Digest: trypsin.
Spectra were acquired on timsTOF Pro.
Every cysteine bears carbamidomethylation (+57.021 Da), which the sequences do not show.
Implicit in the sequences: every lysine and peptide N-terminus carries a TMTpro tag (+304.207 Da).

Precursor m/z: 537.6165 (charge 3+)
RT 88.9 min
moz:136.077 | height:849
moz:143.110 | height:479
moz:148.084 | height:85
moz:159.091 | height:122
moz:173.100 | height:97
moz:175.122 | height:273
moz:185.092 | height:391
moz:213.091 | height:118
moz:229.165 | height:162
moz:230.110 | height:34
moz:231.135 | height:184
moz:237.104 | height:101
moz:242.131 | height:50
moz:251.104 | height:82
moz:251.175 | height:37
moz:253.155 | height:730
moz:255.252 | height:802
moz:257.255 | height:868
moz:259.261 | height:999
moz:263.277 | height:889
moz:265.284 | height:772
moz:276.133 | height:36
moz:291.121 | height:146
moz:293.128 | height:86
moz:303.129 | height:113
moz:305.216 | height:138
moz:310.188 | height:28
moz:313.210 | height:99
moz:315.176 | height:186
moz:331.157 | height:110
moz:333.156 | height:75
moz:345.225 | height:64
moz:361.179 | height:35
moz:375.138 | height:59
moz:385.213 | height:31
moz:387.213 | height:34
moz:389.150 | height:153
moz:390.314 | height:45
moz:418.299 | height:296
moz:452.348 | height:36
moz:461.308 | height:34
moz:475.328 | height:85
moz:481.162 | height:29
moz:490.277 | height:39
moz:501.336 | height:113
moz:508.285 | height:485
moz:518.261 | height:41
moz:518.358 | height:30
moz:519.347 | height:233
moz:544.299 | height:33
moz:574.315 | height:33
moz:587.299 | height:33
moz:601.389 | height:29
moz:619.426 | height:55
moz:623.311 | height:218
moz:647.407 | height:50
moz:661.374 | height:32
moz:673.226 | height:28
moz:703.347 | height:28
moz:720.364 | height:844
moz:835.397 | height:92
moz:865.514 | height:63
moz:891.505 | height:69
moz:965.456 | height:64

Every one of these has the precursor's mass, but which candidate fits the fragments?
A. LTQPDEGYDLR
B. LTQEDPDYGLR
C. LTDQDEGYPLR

Answer: B (LTQEDPDYGLR).

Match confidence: high, 99%
Peaks accounted for: 136.077 (imm Y) | 175.122 (y1) | 305.216 (tag ion) | 345.225 (y3) | 418.299 (b1) | 490.277 (y4-H2O) | 501.336 (b2-H2O) | 508.285 (y4) | 519.347 (b2) | 623.311 (y5) | 647.407 (b3) | 703.347 (y6-NH3) | 720.364 (y6) | 835.397 (y7)